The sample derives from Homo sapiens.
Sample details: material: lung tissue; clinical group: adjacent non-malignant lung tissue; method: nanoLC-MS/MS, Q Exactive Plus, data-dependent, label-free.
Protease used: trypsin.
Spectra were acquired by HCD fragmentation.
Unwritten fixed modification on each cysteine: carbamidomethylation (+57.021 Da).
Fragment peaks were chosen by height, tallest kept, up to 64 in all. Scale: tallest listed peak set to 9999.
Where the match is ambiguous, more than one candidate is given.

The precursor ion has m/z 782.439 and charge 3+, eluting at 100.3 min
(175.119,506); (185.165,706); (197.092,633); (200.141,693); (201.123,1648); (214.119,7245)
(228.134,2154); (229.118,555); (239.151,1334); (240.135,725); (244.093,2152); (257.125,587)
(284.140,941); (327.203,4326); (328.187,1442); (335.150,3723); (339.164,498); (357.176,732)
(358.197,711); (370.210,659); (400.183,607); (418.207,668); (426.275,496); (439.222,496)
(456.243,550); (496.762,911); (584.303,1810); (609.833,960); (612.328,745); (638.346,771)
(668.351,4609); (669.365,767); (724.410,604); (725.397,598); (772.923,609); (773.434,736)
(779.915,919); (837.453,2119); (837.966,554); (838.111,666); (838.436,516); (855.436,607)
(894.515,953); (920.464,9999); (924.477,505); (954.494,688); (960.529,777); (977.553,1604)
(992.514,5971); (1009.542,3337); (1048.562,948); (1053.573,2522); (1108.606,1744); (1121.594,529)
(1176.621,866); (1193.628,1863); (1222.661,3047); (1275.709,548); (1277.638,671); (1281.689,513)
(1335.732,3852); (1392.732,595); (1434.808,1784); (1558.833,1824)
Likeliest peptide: VNIVDLQQVINVDLIHIENR picked at isotope +1 - 90%
Elemental formula: C103H174N30O32
Theoretical neutral mass: 2343.2910 Da
Backbone bonds with an ion: 12 of 19
Taxon: Homo sapiens
Residues the ladder does not order: V1-N2, D5-Q8, H16-I17, E18-N19
Fragment assignments:
- 175.119: y1
- 197.092: b2-17
- 200.141: int NI-28
- 201.123: int DL-28
- 214.119: b2
- 228.134: int NI
- 229.118: int DL
- 244.093: int EN
- 257.125: int QQ
- 327.203: b3
- 328.187: int IVD
- 357.176: int DLQ
- 370.210: int LQQ
- 418.207: y3
- 426.275: b4
- 456.243: int VDLQ
- 496.762: y8-17(2+)
- 668.351: y5
- 772.923: y13-18(2+)
- 773.434: y13-17(2+)
- 837.453: y14-17(2+)
- 894.515: y7
- 992.514: y8-17
- 1009.542: y8
- 1108.606: y9
- 1222.661: y10
- 1335.732: y11
- 1434.808: y12